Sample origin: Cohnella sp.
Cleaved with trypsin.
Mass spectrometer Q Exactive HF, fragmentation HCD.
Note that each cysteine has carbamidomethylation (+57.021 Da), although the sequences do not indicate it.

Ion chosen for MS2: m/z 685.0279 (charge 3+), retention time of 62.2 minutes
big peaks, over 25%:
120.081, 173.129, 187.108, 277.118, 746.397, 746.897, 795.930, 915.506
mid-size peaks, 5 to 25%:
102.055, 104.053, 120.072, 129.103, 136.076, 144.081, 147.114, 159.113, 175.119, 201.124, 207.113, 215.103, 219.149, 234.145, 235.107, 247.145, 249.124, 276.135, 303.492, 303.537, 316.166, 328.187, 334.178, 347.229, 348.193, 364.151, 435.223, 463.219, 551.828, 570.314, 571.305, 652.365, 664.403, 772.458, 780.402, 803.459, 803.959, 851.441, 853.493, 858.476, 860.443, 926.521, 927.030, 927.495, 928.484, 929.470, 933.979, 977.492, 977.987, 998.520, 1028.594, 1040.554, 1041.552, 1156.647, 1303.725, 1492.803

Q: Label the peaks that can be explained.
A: y1 = 147.11, y2 = 234.15, y3 = 347.23, y6 = 664.40, y8 = 858.48, y9 = 915.51, y10 = 1028.59, y11 = 1156.65, y12 = 1303.73, y12++ = 652.37, y14++ = 746.40, y15++ = 795.93, y16++ = 860.44, y17++ = 933.98, y18++ = 977.49, b2 = 187.11, b3 = 334.18, b4 = 463.22, b15++ = 780.40, y1-H2O = 129.10, y11-NH3++ = 570.31, y16-H2O++ = 851.44, b3-H2O = 316.17, a2 = 159.11, a4 = 435.22, internal-LS-CO = 173.13, internal-LS = 201.12, internal-SF-CO = 207.11, internal-SF = 235.11, internal-FE-CO = 249.12, internal-FQ = 276.14, internal-FE = 277.12, internal-FLS = 348.19, internal-SFE = 364.15, E immonium = 102.06, M immonium = 104.05, F immonium = 120.08, y14++ iso1 = 746.90, y18++ iso1 = 977.99

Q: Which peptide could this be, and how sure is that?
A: VSFEVGMFQLGGHGLFLSK
Confidence in the match: 0.99